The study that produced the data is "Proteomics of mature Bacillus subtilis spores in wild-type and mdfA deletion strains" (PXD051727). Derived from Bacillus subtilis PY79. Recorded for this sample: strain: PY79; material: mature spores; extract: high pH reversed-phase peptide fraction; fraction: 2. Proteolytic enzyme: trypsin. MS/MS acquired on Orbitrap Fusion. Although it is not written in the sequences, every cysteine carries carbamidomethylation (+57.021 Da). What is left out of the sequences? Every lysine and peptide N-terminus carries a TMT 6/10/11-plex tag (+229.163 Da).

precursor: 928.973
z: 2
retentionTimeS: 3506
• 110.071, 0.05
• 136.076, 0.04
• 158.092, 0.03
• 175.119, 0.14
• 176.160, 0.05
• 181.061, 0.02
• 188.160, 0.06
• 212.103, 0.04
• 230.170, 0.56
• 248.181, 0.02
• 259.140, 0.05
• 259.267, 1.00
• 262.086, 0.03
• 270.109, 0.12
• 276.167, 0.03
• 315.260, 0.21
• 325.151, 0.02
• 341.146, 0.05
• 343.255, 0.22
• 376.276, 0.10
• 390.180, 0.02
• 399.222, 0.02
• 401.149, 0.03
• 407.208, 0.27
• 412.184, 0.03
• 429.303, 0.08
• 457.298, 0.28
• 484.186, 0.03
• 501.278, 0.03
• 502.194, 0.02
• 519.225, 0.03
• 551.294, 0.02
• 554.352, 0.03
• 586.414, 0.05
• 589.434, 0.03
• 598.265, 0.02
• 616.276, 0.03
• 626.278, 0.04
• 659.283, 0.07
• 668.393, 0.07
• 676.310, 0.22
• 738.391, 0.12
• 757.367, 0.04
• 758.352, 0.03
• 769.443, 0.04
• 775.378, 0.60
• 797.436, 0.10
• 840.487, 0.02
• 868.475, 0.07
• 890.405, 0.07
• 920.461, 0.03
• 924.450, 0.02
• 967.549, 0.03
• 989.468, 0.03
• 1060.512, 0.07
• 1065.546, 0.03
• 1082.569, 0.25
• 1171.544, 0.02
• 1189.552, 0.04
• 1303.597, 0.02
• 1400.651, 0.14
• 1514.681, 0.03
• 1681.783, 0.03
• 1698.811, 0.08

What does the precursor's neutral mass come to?
First m/z − 1.00728, then × 2: 1855.931 Da.

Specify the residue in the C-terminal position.
Arginine, R.

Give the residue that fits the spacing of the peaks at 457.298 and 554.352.
The gap is 97.054, which matches proline (P), residue mass 97.053.

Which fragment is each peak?
175.119: y(1)
276.167: y(2)
407.208: y(3)
676.310: y(6)
775.378: y(7)
890.405: y(8)
989.468: y(9)
1060.512: y(10)
1189.552: y(11)
1303.597: y(12)
1400.651: y(13)
1514.681: y(14)
343.255: b(1)
457.298: b(2)
554.352: b(3)
668.393: b(4)
797.436: b(5)
868.475: b(6)
967.549: b(7)
1082.569: b(8)
158.092: y(1)-NH3
259.140: y(2)-NH3
390.180: y(3)-NH3
659.283: y(6)-NH3
757.367: y(7)-H2O
758.352: y(7)-NH3
1171.544: y(11)-H2O
1065.546: b(8)-NH3
315.260: a(1)
429.303: a(2)
769.443: a(5)
920.461: p-NH3++
212.103: internal NP
270.109: internal PGD
341.146: internal PNE
401.149: internal PGDM
412.184: internal PNEA
502.194: internal PGDMT
626.278: internal PNEAVD
230.170: intact tag

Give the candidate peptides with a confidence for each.
LNPNEAVDVPGDMTR
Confidence: very strong

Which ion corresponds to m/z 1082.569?
mz=1082.569; ion=b(8); description=the first 8 residues (LNPNEAVD), charge 1+

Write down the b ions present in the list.
b1, b2, b3, b4, b5, b6, b7 and b8.